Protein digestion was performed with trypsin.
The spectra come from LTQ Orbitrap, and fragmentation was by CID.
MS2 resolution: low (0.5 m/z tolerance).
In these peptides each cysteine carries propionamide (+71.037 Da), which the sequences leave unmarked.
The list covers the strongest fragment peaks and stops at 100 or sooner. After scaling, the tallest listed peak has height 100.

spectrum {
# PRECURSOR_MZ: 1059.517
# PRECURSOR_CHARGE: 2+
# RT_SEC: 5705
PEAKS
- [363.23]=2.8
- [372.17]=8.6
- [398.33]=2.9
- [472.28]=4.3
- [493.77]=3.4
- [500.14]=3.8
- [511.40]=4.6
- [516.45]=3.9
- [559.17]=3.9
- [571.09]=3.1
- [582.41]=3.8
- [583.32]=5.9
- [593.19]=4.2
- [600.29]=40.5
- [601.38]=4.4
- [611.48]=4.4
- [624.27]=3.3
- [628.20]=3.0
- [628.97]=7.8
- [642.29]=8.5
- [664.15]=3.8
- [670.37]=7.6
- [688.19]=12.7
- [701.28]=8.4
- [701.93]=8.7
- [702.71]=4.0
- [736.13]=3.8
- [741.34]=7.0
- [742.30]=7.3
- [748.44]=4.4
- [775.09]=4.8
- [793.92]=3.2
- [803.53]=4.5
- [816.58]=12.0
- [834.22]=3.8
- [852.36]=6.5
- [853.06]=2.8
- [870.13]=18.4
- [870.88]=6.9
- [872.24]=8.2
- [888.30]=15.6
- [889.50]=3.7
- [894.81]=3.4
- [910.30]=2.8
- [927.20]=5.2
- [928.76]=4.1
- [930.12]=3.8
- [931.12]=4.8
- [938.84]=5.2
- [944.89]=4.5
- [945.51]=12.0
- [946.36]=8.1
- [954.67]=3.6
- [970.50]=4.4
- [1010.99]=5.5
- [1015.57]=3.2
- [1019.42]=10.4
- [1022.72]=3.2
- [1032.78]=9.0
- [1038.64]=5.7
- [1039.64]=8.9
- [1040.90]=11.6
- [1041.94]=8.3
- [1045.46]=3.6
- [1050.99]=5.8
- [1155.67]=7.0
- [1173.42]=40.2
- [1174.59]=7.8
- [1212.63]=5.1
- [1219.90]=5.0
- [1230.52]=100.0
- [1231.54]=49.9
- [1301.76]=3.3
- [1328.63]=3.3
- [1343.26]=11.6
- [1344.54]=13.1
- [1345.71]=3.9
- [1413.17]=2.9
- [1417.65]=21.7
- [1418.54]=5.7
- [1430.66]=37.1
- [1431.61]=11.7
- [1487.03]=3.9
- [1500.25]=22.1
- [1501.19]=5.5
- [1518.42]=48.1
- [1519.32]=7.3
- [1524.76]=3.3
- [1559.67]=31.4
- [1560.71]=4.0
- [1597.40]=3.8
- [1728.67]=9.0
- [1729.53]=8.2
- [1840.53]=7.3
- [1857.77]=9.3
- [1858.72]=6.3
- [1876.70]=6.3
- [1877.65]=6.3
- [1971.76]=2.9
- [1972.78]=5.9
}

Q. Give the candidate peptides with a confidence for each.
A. IQSMVESIGLDEDTPIENK (prob. 0.99)

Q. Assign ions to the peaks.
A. y5 at 600.29; y6 at 701.28; y7 at 816.58; y10 at 1173.42; y11 at 1230.52; y13 at 1430.66; y14 at 1559.67; y17 at 1876.70; y17++ at 938.84; b5 at 559.17; b6 at 688.19; b7 at 775.09; b8 at 888.30; b13 at 1417.65; b14 at 1518.42; b16 at 1728.67; b17 at 1857.77; b18 at 1971.76; y3-H2O at 372.17; y5-NH3 at 583.32; y11-H2O at 1212.63; b6-H2O at 670.37; b8-H2O at 870.13; y8 or b9 at 945.51; y5 M+1 at 601.38; y10 M+1 at 1174.59; y11 M+1 at 1231.54; b13 M+1 at 1418.54; y13 M+1 at 1431.61; b14 M+1 at 1519.32; y14 M+1 at 1560.71; b16 M+1 at 1729.53; y17 M+1 at 1877.65